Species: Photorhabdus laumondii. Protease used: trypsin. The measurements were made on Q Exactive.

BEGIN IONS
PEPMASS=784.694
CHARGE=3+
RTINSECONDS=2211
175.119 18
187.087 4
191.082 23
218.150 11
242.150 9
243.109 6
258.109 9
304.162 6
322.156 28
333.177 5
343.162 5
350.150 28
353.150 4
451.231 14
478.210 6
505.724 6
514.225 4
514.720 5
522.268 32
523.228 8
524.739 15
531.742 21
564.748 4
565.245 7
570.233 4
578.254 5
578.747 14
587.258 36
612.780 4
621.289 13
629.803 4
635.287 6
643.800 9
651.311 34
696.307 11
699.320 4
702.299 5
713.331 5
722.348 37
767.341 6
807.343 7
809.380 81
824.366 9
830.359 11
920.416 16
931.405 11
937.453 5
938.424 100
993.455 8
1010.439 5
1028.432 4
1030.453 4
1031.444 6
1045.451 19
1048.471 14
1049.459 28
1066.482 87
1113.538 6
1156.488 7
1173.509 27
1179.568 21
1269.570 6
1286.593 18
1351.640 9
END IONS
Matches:
  YWQSHQTNQLQESAEAFER - almost certain, 99%
Modified residues: none
Calculated mass: 2351.0567 Da
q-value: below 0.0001
Species: Photorhabdus laumondii
Peaks accounted for: [(175.119, "y1"), (304.162, "y2"), (451.231, "y3"), (522.268, "y4"), (651.311, "y5"), (722.348, "y6"), (809.380, "y7"), (938.424, "y8"), (1066.482, "y9"), (1179.568, "y10"), (350.150, "b2"), (478.210, "b3"), (565.245, "b4"), (702.299, "b5"), (830.359, "b6"), (931.405, "b7"), (1045.451, "b8"), (523.228, "b8 2+"), (1173.509, "b9"), (587.258, "b9 2+"), (1286.593, "b10"), (643.800, "b10 2+"), (920.416, "y8-H2O"), (1048.471, "y9-H2O"), (1049.459, "y9-NH3"), (524.739, "y9-H2O 2+"), (993.455, "y17-NH3 2+"), (1028.432, "b8-NH3"), (514.225, "b8-H2O 2+"), (514.720, "b8-NH3 2+"), (1156.488, "b9-NH3"), (578.254, "b9-H2O 2+"), (578.747, "b9-NH3 2+"), (1269.570, "b10-NH3"), (635.287, "b10-NH3 2+"), (699.320, "b11-NH3 2+"), (322.156, "a2"), (242.150, "internal QL"), (243.109, "internal NQ"), (258.109, "internal QE")]